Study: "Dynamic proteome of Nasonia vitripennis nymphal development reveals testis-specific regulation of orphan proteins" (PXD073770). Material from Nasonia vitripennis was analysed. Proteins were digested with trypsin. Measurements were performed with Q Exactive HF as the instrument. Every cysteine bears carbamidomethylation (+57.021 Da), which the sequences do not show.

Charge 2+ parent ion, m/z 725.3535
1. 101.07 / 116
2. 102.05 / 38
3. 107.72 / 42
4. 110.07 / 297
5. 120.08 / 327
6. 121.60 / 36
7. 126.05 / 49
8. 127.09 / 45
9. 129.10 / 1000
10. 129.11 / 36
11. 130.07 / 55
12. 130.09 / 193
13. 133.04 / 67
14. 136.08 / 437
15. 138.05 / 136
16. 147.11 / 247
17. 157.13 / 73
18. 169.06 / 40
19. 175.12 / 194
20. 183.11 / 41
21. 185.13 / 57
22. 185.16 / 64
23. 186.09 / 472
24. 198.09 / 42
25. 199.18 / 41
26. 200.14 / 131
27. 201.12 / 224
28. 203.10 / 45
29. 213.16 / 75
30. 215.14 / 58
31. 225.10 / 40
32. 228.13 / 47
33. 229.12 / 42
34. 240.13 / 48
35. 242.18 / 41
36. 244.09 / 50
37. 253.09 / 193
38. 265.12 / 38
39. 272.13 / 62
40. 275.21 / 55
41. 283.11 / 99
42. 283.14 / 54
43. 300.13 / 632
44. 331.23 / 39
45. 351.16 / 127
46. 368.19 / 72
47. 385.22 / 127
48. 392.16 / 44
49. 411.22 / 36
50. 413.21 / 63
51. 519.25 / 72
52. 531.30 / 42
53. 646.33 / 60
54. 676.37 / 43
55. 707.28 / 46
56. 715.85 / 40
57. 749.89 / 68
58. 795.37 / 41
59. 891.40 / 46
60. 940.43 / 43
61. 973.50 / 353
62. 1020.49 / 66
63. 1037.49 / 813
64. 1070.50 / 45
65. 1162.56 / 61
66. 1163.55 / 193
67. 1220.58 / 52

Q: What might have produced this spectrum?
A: {"ANNIPFM[Oxidation]DAEALK": "confident, 99%"}

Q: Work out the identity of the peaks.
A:
mz,ion
129.10,y1-18
1037.49,y9
300.13,b3
186.09,b2
973.50,y9-64
120.08,immonium F
147.11,y1
130.09,y1-17
385.22,a4
283.11,b3-17
519.25,y9^2
1020.49,y9-17
413.21,b4
272.13,a3
646.33,y6
392.16,int. PFM[Oxidation]
940.43,y8
242.18,y2-18
169.06,b2-17
331.23,y3
102.05,immonium E

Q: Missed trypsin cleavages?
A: None were missed.

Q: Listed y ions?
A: y1, y3, y6, y8 and y9.

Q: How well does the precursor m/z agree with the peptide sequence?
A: The theoretical value, m/z 725.3558, yields a relative error of -3.1 ppm.

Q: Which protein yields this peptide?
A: Large ribosomal subunit protein uL1 (100115429, A0A7M7GFF0), residues 79 to 91.